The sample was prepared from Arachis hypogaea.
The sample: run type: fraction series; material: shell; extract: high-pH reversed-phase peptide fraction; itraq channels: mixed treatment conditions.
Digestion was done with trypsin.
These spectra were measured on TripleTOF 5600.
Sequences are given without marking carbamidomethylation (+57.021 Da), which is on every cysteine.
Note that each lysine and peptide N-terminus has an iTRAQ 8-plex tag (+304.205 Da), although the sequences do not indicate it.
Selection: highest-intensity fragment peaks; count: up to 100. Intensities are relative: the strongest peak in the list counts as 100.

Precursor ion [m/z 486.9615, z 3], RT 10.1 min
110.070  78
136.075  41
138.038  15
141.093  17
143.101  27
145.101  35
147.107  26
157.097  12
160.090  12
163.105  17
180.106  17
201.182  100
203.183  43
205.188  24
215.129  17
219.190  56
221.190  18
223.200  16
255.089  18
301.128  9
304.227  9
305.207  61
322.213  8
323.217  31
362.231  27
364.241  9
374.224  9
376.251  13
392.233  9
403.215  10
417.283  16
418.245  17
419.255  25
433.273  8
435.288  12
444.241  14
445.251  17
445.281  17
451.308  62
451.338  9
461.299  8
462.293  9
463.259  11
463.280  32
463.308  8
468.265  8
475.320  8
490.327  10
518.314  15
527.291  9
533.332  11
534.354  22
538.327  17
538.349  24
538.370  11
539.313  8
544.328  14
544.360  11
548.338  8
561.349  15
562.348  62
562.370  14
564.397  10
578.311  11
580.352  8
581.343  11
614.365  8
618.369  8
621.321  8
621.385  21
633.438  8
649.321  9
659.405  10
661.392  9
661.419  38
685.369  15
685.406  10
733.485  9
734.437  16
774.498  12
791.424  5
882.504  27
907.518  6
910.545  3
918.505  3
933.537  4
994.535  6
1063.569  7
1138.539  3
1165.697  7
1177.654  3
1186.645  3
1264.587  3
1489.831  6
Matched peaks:
  562.35 b3
  661.42 b4
  463.28 b2
  362.23 b1
  538.35 y2
  534.35 a3
  621.39 y3-CH4SO
  774.50 b5
  435.29 a2
Interpretation: GTVVLM(+15.99)SK
Confidence: fairly high
PTMs: oxidation on M6; Theoretical neutral mass: 1457.8737 Da; Precursor error: -7.6 ppm; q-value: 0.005; Precursor neutral mass: 1457.863 Da; Order not shown by the fragments: S7-K8